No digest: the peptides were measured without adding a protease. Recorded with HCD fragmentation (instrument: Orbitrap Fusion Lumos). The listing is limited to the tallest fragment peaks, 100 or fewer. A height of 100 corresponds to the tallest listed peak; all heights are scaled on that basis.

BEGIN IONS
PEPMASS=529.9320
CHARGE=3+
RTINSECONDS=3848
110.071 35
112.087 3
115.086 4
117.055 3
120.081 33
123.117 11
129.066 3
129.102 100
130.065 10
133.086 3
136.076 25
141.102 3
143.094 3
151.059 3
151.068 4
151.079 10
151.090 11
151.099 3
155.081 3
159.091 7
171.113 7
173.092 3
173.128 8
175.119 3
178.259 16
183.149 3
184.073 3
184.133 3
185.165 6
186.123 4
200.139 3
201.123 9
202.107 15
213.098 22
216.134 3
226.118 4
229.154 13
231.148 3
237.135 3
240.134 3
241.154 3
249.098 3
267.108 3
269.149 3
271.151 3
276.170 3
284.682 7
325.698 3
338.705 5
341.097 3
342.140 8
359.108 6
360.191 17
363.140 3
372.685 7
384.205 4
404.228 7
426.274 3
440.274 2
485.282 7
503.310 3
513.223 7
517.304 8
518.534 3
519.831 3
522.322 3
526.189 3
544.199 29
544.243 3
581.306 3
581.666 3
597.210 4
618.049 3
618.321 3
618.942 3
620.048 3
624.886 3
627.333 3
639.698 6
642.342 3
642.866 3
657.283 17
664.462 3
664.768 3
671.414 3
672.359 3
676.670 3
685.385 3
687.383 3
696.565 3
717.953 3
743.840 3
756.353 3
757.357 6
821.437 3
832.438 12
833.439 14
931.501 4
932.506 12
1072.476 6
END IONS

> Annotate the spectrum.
{"213.098": "y2 +HG", "342.140": "y3 +E", "544.199": "y5 +SD", "657.283": "y6 +I", "756.353": "y7 +V", "171.113": "b2 +IG", "832.438": "b7", "931.501": "b8 +V", "526.189": "y5-H2O", "685.385": "b6-H2O", "404.228": "int(GAKF)", "110.071": "imm(H)", "120.081": "imm(F)", "159.091": "imm(W)"}

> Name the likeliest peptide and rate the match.
* IGAKFWEVISDEHG (prob. 99%)

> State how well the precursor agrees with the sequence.
m/z calculated: 529.9316. Resulting error: +0.8 ppm.

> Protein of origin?
Tubulin beta-3 chain (TUBB3, Q13509), residues 16 to 29 (not unique: other genes encoding it, 5).

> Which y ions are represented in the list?
y2, y3, y5, y6 and y7.

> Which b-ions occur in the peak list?
b2, b7 and b8.